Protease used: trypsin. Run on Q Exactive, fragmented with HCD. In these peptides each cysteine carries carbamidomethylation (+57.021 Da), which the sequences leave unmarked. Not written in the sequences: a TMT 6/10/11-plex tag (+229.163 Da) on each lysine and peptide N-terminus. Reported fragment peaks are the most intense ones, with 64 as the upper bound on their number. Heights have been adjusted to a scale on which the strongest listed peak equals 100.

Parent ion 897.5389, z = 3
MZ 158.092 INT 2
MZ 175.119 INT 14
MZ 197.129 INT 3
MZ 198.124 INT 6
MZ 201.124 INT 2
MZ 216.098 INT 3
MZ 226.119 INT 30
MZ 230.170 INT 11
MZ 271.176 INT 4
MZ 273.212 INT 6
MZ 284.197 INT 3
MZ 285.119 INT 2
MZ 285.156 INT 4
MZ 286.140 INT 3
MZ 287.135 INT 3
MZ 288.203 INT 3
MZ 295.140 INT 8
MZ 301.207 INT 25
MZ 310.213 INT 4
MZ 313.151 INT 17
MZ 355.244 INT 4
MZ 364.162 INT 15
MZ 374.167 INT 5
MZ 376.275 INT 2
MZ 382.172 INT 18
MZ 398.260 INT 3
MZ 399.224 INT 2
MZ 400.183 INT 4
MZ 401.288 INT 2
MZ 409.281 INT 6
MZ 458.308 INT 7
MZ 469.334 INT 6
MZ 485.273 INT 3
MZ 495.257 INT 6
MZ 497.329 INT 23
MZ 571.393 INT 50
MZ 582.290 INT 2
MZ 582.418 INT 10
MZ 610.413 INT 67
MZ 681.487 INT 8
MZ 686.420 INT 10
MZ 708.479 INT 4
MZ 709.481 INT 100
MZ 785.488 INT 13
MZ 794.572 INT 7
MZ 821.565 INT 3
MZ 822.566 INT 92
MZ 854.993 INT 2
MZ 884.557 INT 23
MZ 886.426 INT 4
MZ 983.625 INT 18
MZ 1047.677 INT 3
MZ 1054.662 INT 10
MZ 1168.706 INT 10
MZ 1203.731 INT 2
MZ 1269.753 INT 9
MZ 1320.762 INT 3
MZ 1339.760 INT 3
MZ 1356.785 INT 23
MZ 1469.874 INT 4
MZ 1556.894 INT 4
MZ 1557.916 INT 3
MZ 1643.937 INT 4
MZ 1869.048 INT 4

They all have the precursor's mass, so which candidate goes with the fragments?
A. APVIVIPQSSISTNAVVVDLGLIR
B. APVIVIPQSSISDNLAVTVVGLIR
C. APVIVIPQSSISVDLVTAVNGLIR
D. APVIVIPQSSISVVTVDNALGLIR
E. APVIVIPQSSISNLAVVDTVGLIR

A - APVIVIPQSSISTNAVVVDLGLIR.

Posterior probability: 99%
Assigned peaks: 158.092 [y1-NH3] | 175.119 [y1] | 197.129 [internal-PV] | 198.124 [internal-PQ-CO] | 201.124 [internal-SI] | 216.098 [internal-QS] | 226.119 [internal-PQ] | 230.170 [tag ion] | 271.176 [y2-NH3] | 273.212 [a1] | 284.197 [internal-LGL] | 285.156 [internal-NAV] | 286.140 [internal-DLG] | 287.135 [internal-TNA] | 288.203 [y2] | 295.140 [internal-PQS-H2O] | 301.207 [b1] | 310.213 [internal-PVI] | 313.151 [internal-PQS] | 374.167 [internal-STNA] | 398.260 [b2] | 399.224 [internal-DLGL] | 400.183 [internal-PQSS] | 401.288 [y3] | 409.281 [internal-PVIV] | 458.308 [y4] | 469.334 [a3] | 497.329 [b3] | 571.393 [y5] | 582.418 [a4] | 610.413 [b4] | 681.487 [a5] | 686.420 [y6] | 709.481 [b5] | 785.488 [y7] | 794.572 [a6] | 822.566 [b6] | 884.557 [y8] | 983.625 [y9] | 1047.677 [b8] | 1054.662 [y10] | 1168.706 [y11] | 1203.731 [b10-H2O] | 1269.753 [y12] | 1339.760 [y13-NH3] | 1356.785 [y13] | 1469.874 [y14] | 1556.894 [y15] | 1643.937 [y16] | 1869.048 [y18]